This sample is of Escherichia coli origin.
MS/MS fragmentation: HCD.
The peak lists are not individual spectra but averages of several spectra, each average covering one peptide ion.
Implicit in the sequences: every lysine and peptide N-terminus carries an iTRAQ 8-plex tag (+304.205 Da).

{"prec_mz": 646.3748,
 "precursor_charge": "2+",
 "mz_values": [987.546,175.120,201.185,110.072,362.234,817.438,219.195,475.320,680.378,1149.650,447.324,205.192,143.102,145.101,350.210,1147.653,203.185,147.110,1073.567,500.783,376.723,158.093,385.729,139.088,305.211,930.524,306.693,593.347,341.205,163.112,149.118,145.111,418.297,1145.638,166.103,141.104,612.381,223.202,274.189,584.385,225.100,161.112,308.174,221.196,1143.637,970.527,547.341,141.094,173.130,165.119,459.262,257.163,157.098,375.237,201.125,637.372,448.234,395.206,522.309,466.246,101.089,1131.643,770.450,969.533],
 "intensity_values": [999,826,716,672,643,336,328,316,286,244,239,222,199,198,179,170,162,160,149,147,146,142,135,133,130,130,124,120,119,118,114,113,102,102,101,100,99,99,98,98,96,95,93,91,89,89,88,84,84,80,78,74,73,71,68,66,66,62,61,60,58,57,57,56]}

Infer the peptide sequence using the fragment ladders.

Precursor record: m/z 646.3748 | charge 2+ | neutral mass 1290.735 Da.

Here is the y series, read from the C-terminus and starting from water plus a proton (19.018):
y1 175.120: +156.102 = R
y2 274.189: +99.069 = V
y3 375.237: +101.048 = T
y4 522.309: +147.072 = F
y5 593.347: +71.038 = A
y6 680.378: +87.031 = S
y7 817.438: +137.060 = H
y8 930.524: +113.086 = L/I
From the last y ion to the intact peptide (MH+): 361.22 = G with the terminal +304.21

b ions read from the N-terminal end; the starting point is a proton (1.007):
b1 362.234: +361.227 = G with the terminal +304.21
b2 475.320: +113.086 = L/I
b3 612.381: +137.061 = H
b5 770.450: +158.069 = tentatively A + S, or G + T, order unknown

The assignment is GLHSAFTVR, and calculation gives its mass as 1290.735 Da. The masses do not tell L from I, so that choice is not read from the ladders.

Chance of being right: 0.99
Ions assigned:
  175.12 y1
  110.07 immonium H
  362.23 b1
  817.44 y7
  475.32 b2
  680.38 y6
  447.32 a2
  350.21 b4^2
  500.78 b7-H2O^2
  376.72 b5-H2O^2
  158.09 y1-NH3
  385.73 b5^2
  305.21 cleaved tag
  930.52 y8
  593.35 y5
  341.21 b4-H2O^2
  612.38 b3
  274.19 y2
  584.39 a3
  225.10 int(HS)
  173.13 int(TV-CO)
  459.26 b6^2
  257.16 y2-NH3
  375.24 y3
  201.13 int(TV)
  637.37 precursor-H2O^2
  522.31 y4
  770.45 b5